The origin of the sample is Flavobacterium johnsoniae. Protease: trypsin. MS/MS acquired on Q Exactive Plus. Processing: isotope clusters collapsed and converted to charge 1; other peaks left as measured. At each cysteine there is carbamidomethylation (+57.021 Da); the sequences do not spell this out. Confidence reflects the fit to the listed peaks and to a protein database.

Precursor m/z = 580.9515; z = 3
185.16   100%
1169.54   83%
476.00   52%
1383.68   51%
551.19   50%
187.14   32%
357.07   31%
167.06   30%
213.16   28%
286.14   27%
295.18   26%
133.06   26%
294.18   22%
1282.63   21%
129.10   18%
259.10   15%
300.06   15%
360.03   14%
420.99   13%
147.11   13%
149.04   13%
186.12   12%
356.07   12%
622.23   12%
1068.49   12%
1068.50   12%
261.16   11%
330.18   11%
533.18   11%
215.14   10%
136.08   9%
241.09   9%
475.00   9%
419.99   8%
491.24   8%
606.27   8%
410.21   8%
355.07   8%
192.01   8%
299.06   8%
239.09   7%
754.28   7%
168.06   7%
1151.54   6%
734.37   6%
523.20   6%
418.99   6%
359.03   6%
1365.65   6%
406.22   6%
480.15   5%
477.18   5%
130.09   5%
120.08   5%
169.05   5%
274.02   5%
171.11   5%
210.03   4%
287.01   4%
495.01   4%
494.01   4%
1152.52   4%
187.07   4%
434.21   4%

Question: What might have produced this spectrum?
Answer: GSNVTITGNYKDTENK
Confidence: high, 99%
Runners-up: n/a

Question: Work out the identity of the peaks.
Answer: [(1169.54, "y10"), (1383.68, "y12"), (1282.63, "y11"), (129.10, "y1-H2O"), (259.10, "b3"), (147.11, "y1"), (1068.49, "y9"), (261.16, "y2"), (136.08, "Imm-Y"), (241.09, "b3-H2O"), (491.24, "y4"), (606.27, "y5"), (1151.54, "y10-H2O"), (734.37, "y6"), (1365.65, "y12-H2O"), (130.09, "y1-NH3"), (1152.52, "y10-NH3")]

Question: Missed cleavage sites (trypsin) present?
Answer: 1 (after K11).